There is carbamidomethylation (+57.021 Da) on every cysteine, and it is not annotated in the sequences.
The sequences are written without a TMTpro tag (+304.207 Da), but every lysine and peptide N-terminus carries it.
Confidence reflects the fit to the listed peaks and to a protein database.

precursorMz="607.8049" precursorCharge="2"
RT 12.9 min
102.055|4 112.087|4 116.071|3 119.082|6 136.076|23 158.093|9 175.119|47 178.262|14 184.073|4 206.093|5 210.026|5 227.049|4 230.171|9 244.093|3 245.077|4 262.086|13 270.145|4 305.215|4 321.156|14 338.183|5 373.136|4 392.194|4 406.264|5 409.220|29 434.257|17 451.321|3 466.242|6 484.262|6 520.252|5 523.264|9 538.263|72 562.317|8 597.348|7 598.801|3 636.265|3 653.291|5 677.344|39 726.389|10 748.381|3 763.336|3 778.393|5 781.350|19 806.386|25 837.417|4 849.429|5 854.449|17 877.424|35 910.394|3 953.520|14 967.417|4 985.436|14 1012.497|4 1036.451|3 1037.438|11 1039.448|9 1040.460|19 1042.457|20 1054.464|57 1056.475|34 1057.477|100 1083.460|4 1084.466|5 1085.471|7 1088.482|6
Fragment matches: 102.055 [immonium E], 112.087 [immonium R-NH3], 136.076 [immonium Y], 158.093 [y1-NH3], 175.119 [y1], 244.093 [int QD], 245.077 [int DE], 305.215 [whole tag], 321.156 [y2-NH3], 338.183 [y2], 373.136 [int QDE], 392.194 [y3-NH3], 406.264 [a1], 409.220 [y3], 434.257 [b1], 520.252 [y4-H2O], 538.263 [y4], 562.317 [b2], 598.801 [prec-H2O(2+)], 636.265 [y5-NH3], 653.291 [y5], 677.344 [b3], 763.336 [y6-H2O], 778.393 [a4], 781.350 [y6], 806.386 [b4], 849.429 [a5], 877.424 [b5]
Proposed peptide: EQDEAYR
Chance of being right: 99%
Other candidates: -
Modifications: only the fixed ones
Chemical formula: C45[13C]7H80N12[15N]2O19
Calculated monoisotopic mass: 1213.5900 Da
Mass error: +4.3 ppm
Explained intensity: 47%
Backbone bonds with an ion: 6 of 6

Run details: Sample from Mus musculus. Conditions of this sample: material: heart. Digestion enzyme: trypsin. Instrument and fragmentation method: Orbitrap Fusion Lumos, HCD.